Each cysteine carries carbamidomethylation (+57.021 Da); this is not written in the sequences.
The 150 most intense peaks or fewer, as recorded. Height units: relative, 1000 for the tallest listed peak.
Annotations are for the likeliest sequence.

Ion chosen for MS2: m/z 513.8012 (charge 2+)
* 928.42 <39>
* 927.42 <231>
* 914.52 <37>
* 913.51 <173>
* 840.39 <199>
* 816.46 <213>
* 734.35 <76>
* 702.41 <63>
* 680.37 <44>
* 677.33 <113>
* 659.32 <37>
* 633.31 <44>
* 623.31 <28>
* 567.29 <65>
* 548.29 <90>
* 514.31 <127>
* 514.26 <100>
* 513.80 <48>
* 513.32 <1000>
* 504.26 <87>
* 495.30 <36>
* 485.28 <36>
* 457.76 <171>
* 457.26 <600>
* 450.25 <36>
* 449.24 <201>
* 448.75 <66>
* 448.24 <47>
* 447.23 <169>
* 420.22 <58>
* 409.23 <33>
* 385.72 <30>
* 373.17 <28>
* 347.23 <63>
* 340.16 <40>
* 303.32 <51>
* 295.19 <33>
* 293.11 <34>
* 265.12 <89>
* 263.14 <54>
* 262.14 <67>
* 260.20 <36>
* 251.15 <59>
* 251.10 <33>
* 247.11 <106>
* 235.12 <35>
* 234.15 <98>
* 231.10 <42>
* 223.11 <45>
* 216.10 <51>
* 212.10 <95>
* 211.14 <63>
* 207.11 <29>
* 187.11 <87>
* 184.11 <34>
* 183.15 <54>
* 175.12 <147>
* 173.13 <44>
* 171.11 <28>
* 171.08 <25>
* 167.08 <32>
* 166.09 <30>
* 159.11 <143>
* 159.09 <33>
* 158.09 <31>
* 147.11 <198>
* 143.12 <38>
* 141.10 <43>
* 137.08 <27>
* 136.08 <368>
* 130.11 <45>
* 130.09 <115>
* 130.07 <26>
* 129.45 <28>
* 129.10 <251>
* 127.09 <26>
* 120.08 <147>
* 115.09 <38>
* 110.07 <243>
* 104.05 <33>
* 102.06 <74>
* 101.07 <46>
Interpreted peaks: 147.11: y1 +K, 234.15: y2 +S, 347.23: y3 +L, 702.41: y6 +QQV, 816.46: y7 +N, 913.51: y8 +P, 457.26: y8^2, 211.14: b2 +IP, 680.37: b6, 129.10: y1-H2O, 130.09: y1-NH3, 448.75: y8-NH3^2, 183.15: a2, 513.80: parent^2, 340.16: PNQ internal, 567.29: PNQQV internal, 101.07: immonium Q, 457.76: y8^2 13C, 914.52: y8 13C
Peptide: IPNQQVLSK, firm
Modified residues: none
Monoisotopic mass: 1025.5869 Da
Mass error: +0.9 ppm
Share of listed intensity explained: 31%
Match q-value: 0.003
Measured neutral mass: 1025.588 Da
Residues whose order the peaks leave open: Q4-V6

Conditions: The peptides result from digestion with trypsin. The fragmentation method was HCD.